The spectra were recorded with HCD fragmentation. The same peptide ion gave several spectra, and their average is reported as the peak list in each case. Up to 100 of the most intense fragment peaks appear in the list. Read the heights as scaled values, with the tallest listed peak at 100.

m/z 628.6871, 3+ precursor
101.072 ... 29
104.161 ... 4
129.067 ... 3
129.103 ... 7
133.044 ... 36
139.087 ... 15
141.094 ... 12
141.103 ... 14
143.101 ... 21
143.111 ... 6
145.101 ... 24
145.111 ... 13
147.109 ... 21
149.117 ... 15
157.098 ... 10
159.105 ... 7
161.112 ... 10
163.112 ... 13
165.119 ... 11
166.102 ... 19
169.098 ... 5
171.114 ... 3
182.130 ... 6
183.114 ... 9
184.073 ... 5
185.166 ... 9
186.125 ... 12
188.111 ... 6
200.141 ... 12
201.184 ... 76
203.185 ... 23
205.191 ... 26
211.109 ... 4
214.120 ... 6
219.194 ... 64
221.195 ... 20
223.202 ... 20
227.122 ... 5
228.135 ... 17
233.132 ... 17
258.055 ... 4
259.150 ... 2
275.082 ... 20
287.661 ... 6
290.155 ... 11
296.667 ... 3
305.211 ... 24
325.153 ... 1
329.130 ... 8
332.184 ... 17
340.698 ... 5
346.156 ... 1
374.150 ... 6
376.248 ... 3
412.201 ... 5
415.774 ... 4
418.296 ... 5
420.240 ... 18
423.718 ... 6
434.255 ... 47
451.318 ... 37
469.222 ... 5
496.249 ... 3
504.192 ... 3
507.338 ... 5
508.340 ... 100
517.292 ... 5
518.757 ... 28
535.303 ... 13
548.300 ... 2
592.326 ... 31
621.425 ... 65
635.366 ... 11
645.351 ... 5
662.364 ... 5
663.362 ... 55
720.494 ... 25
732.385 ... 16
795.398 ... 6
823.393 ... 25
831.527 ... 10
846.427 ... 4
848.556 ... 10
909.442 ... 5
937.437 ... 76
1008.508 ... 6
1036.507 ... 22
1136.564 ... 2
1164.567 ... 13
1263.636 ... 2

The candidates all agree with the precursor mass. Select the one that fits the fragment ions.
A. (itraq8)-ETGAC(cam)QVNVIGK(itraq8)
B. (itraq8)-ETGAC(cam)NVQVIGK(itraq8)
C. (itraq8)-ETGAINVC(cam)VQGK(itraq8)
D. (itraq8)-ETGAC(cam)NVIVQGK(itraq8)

B fits best.

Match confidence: 0.99
Labelled peaks:
immonium Q	101.072
immonium C(cam)	133.044
tag ion	305.211
internal C(cam)NV	374.150
b1	434.255
y1	451.318
y2	508.340
b2-H2O	517.292
b2	535.303
b3	592.326
y3	621.425
a4	635.366
b4-H2O	645.351
b4	663.362
y4	720.494
a5	795.398
b5	823.393
y5-NH3	831.527
y5	848.556
a6	909.442
b6	937.437
a7	1008.508
b7	1036.507
a8	1136.564
b8	1164.567
b9	1263.636